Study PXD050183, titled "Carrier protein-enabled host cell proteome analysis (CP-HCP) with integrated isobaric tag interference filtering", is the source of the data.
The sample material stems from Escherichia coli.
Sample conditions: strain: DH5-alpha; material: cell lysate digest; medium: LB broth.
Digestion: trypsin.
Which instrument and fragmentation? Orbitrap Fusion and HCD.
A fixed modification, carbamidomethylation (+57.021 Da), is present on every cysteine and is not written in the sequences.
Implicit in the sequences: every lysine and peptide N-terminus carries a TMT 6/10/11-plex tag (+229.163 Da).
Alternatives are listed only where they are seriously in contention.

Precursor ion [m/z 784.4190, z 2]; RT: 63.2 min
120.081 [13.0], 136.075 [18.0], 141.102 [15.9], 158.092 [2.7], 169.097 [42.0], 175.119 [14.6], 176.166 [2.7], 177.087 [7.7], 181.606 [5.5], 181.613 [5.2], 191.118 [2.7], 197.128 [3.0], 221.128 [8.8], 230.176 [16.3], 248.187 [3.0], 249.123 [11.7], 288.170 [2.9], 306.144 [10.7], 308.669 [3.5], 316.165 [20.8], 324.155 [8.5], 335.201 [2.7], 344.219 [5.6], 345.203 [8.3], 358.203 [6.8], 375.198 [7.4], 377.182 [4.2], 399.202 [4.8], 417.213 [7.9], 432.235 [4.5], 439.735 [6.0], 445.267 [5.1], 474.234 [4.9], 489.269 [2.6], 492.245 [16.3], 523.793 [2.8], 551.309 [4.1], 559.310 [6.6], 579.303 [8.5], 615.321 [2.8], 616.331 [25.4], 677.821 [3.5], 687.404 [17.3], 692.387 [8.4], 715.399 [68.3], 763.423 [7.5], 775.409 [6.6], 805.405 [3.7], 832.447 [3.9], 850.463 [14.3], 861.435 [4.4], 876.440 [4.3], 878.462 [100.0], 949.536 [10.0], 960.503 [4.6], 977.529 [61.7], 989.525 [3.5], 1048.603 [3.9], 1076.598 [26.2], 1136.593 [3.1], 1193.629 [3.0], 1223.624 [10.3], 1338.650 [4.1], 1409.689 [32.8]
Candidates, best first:
- DSFLASLTEAER (0.99)
PTMs: only the fixed ones
Theoretical neutral mass: 1566.8092 Da
Precursor mass error: +9.1 ppm
Intensity explained: 17%
Cleavages seen: 8 of 11
From protein: Stringent starvation protein A (sspA, P0ACA5)
Location: 194-205
Observed mass: 1566.823 Da
Order not fixed by the main ion series: L7-E9, A10-E11
Explained peaks: immonium F 120.08, y(1)-NH3 158.09, y(1) 175.12, b(1) 345.20, y(3) 375.20, b(2) 432.24, a(3) 551.31, b(3) 579.30, b(4) 692.39, b(5) 763.42, precursor-H2O++ 775.41, y(7) 805.41, b(6)-H2O 832.45, b(6) 850.46, y(8) 876.44, y(9) 989.53, y(10) 1136.59, b(9) 1193.63, y(11) 1223.62